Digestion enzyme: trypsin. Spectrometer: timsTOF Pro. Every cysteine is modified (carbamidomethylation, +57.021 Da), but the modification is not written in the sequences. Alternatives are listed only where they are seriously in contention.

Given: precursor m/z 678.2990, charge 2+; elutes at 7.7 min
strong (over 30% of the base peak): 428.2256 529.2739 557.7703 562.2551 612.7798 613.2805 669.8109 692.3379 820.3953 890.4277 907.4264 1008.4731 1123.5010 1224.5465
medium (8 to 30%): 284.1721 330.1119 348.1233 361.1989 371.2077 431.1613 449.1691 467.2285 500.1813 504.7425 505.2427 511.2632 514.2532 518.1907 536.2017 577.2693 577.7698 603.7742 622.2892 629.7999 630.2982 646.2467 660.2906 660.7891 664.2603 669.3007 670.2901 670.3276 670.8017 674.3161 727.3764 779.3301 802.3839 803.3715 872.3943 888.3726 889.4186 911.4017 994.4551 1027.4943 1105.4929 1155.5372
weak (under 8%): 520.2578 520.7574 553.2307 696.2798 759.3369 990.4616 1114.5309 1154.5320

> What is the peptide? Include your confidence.
  MTDTSQYTGSHK: 99%

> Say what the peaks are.
ion	m/z
y2+	284.1721
y3+	371.2077
y4+	428.2256
y5+	529.2739
y6+	692.3379
y7+	820.3953
y8+	907.4264
y9+	1008.4731
y9++	504.7425
y10+	1123.5010
y10++	562.2551
y11+	1224.5465
y11++	612.7798
b3+	348.1233
b4+	449.1691
b5+	536.2017
b6+	664.2603
y5-H2O+	511.2632
y7-H2O+	802.3839
y7-NH3+	803.3715
y8-H2O+	889.4186
y9-H2O+	990.4616
y10-H2O+	1105.4929
y11-H2O++	603.7742
b3-H2O+	330.1119
b4-H2O+	431.1613
b5-H2O+	518.1907
b6-H2O+	646.2467
p-H2O++	669.3007
y9++ M+1	505.2427
y11++ M+1	613.2805